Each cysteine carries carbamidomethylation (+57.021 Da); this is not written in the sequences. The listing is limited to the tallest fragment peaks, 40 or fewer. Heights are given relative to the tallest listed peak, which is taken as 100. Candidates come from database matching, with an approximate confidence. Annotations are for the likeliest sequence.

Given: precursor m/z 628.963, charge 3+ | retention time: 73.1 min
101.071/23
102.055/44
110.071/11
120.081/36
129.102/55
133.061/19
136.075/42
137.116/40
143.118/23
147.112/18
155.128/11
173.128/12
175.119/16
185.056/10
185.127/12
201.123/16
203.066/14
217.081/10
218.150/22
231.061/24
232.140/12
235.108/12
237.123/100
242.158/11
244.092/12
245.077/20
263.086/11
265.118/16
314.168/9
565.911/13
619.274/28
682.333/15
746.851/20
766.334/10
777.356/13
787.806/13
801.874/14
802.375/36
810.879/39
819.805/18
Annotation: y1 +K (147.112), y2 +A (218.150), y7 (777.356), y12^2+ (682.333), y13^2+ +E (746.851), y14^2+ +Q (810.879), b2 +TY (265.118), y1-H2O (129.102), y2-NH3 (201.123), y14-H2O^2+ (801.874), y14-NH3^2+ (802.375), a2 (237.123), internal-SN[Deamidated]-H2O (185.056), internal-SN[Deamidated] (203.066), internal-ES (217.081), internal-N[Deamidated]E (245.077), Q immonium (101.071), E immonium (102.055), Y immonium (136.075)
Proposed sequence: TYQESEEIKSN[Deamidated]ELDAK (strong, 90%)
Calculated mass: 1883.8636 Da; Cleavages seen: 6 of 15; From protein: Coiled-coil domain-containing protein 186 (CCDC186, Q7Z3E2); Location: 440-455; Organism: Homo sapiens; Neutral mass: 1883.867 Da

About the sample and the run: The specimen is from Homo sapiens. Digestion of the proteins employed trypsin. Fragmentation by HCD.